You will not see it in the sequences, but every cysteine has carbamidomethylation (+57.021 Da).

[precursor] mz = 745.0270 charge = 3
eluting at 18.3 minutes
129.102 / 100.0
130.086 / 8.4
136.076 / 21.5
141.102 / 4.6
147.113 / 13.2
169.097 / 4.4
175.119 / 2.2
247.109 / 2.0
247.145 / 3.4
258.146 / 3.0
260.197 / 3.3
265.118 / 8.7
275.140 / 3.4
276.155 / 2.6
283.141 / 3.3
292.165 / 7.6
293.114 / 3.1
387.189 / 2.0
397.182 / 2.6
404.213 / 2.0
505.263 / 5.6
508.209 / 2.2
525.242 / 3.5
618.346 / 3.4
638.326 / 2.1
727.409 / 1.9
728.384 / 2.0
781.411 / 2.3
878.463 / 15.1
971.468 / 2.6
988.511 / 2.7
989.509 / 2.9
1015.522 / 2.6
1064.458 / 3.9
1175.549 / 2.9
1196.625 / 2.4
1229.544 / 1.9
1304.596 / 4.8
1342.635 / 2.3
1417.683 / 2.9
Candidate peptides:
- YKPANNQIECHPYLTQEK (confidence 99%)
Modified residues: only the fixed ones
Molecular formula: C98H149N27O31S
Share of listed intensity explained: 80%
Bonds covered: 12 of 17
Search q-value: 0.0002
Source protein: aldose reductase (AKR1E2, A0A8V0YRQ9)
Species: Gallus gallus
Observed mass: 2232.059 Da
Order not fixed by the main ion series: Y1-K2, P3-Q7
Labelled peaks:
  129.10 y1-H2O
  130.09 y1-NH3
  136.08 imm. Y
  147.11 y1
  258.15 y2-H2O
  275.14 b2-NH3
  276.16 y2
  283.14 int(PAN)
  292.17 b2
  387.19 y3-NH3
  397.18 int(PANN)
  404.21 y3
  505.26 y4
  525.24 int(PANNQ)
  618.35 y5
  638.33 int(PANNQI)
  781.41 y6
  878.46 y7
  971.47 y16^2
  1015.52 y8
  1175.55 y9
  1304.60 y10
  1417.68 y11

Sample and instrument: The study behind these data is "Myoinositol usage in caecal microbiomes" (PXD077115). The biological source of the sample is Gallus gallus. Experimental condition: material: enrichment culture cell pellet from caecal digesta; treatment: 13C-labelled myo-inositol, 1 mM; dose: 1 mM; time: 8 hour incubation; medium: anaerobic minimal medium, 39 °C. Proteins were proteolysed with trypsin. MS2 spectra: HCD, acquired on Q Exactive HF.